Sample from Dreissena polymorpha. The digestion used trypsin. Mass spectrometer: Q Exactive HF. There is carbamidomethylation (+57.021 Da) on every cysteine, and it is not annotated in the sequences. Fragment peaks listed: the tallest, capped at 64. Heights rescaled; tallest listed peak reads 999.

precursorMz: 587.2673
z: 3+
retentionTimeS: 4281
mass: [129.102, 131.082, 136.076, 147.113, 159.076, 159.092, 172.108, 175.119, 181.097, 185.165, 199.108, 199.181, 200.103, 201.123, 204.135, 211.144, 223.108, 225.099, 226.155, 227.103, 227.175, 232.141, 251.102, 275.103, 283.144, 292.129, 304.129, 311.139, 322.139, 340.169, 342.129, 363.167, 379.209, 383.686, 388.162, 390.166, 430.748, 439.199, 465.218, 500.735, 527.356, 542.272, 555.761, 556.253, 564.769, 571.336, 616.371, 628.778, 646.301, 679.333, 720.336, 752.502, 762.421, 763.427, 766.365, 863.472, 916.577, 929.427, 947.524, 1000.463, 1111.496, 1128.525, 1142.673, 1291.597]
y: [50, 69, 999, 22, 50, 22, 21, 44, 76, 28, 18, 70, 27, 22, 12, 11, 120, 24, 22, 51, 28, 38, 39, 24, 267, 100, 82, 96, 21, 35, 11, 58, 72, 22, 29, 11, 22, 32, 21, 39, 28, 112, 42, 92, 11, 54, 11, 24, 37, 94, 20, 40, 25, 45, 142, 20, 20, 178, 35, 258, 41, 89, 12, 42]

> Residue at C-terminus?
Arginine (R).

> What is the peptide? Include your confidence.
ASYFYQAYSHYFGR
How sure: confident, 99%
Also possible: none

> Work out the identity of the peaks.
175.12 = y1; 232.14 = y2; 379.21 = y3; 542.27 = y4; 679.33 = y5; 340.17 = y5^2; 766.37 = y6; 383.69 = y6^2; 929.43 = y7; 465.22 = y7^2; 1000.46 = y8; 500.74 = y8^2; 1128.53 = y9; 564.77 = y9^2; 1291.60 = y10; 646.30 = y10^2; 159.08 = b2; 322.14 = b3; 1111.50 = y9-17; 555.76 = y9-18^2; 556.25 = y9-17^2; 304.13 = b3-18; 131.08 = a2; 172.11 = QA-28 internal; 200.10 = QA internal; 223.11 = SY-28 internal; 225.10 = SH internal; 251.10 = SY internal; 283.14 = YF-28 internal; 292.13 = YQ internal; 311.14 = YF internal; 363.17 = YQA internal; 388.16 = YSH internal; 439.20 = FYQ internal; 136.08 = immonium Y

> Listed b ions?
b2 and b3.

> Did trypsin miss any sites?
The peptide contains none.

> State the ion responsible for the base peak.
Identity of m/z 136.076: immonium Y - the immonium ion of tyrosine.